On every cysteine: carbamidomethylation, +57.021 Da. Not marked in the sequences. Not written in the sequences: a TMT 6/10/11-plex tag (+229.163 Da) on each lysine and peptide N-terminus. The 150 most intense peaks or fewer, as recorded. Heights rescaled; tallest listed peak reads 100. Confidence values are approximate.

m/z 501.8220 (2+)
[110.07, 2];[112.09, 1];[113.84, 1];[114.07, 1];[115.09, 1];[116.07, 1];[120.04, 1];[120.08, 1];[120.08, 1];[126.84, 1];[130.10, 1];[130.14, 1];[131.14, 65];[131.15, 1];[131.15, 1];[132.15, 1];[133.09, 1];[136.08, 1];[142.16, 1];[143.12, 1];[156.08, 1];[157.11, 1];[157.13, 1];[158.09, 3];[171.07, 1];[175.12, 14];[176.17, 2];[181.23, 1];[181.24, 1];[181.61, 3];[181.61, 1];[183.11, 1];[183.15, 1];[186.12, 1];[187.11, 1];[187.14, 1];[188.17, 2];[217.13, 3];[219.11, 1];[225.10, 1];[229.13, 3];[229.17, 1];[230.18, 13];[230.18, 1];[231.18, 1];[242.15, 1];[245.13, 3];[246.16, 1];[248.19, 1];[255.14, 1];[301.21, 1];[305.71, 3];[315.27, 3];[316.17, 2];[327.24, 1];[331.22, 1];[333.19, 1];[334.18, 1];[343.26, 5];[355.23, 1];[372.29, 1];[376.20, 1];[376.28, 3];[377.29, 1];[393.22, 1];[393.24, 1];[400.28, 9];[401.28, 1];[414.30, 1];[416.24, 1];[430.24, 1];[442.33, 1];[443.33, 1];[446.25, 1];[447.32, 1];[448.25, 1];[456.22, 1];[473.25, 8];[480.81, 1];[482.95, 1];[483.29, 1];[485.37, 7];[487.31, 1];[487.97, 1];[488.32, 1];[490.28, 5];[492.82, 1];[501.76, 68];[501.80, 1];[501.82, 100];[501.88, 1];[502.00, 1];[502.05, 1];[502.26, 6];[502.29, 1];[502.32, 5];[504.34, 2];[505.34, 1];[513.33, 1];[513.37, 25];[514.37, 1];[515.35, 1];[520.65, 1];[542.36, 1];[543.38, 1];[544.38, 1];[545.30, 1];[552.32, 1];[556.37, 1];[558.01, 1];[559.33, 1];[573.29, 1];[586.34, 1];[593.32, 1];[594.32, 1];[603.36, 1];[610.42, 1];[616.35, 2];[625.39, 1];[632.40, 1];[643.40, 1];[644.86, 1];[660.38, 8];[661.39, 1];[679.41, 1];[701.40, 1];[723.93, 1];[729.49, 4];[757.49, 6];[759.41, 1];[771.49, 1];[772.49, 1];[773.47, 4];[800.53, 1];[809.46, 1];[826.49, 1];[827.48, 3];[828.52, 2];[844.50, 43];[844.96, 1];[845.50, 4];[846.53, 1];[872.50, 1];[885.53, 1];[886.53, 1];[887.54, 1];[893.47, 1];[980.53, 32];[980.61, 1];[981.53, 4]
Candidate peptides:
1. LGIPFAR [98%]
Modifications: only the fixed ones | Monoisotopic mass: 1001.6225 Da | Precursor mass error: +6.9 ppm | Bond coverage: 6 of 6 | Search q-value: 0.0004 | Taxon: Escherichia coli | Precursor neutral mass: 1001.629 Da | Cleavage: one end was not made by the enzyme
Explained peaks: immonium R-NH3 (112.09); immonium F (120.08); reporter ion (130.14); reporter ion (131.14); reporter ion (131.15); reporter ion isotope (132.15); y1-H2O (157.11); y1-NH3 (158.09); y1 (175.12); y2-NH3 (229.13); y2 (246.16); a1 (315.27); int. PFA (316.17); b1 (343.26); a2 (372.29); y3-NH3 (376.20); y3 (393.22); b2 (400.28); b2 isotope (401.28); y4-NH3 (473.25); a3 (485.37); y4 (490.28); precursor-H2O++ (492.82); precursor++ (501.82); b3 (513.37); b3 isotope (514.37); y5-NH3 (586.34); y5 (603.36); b4 (610.42); y6 (660.38); y6 isotope (661.39); a5 (729.49); b5 (757.49); a6 (800.53); b6 (828.52)

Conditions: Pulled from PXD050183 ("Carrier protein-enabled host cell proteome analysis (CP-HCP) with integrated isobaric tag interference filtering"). The sample was taken from Escherichia coli. Conditions of this sample: strain: DH5-alpha; material: cell lysate digest; medium: LB broth. Digestion: trypsin. Recorded with HCD fragmentation (instrument: Orbitrap Fusion).